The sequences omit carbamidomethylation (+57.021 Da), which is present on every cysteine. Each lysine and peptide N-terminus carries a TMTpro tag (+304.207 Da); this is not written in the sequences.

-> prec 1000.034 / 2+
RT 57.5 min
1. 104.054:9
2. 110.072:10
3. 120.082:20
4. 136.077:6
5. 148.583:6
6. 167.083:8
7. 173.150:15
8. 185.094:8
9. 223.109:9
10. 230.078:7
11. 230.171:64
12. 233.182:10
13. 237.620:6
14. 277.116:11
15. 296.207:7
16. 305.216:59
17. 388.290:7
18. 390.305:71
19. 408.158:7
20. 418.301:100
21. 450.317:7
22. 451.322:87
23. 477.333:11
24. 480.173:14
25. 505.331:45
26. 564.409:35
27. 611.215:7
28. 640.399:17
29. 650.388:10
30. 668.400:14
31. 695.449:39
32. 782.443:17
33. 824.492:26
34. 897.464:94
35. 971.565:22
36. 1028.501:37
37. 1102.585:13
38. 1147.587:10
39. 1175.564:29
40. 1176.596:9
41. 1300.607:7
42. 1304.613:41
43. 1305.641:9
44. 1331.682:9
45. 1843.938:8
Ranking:
1) ISYNDMFEMLK - 99%
PTMs: only the fixed ones
Elemental formula: C78[13C]14H145N15[15N]4O25S2
Theoretical neutral mass: 1998.0452 Da
Matched intensity: 80%
Bond coverage: 10 of 10
From protein: Voltage-dependent N-type calcium channel subunit alpha-1B (Cacna1b, O55017)
Protein's organism: Mus musculus
Neutral mass: 1998.053 Da
Peak assignments: b1 at 418.301, b5 at 897.464, y1 at 451.322, a1 at 390.305, whole tag at 305.216, b2 at 505.331, b8 at 1304.613, y3 at 695.449, b6 at 1028.501, y2 at 564.409, b7 at 1175.564, y4 at 824.492, y5 at 971.565, immonium F at 120.082, a3 at 640.399, b4 at 782.443, int SYND at 480.173, b3 at 668.400, y6 at 1102.585, a2 at 477.333, b3-H2O at 650.388, a7 at 1147.587, immonium M at 104.054, y8 at 1331.682, int MFE at 408.158, int ND at 230.078, immonium Y at 136.077

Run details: Sample origin: Mus musculus. Recorded for this sample: material: medial prefrontal cortex. Proteolysis was carried out with trypsin. Instrument | Orbitrap Fusion Lumos.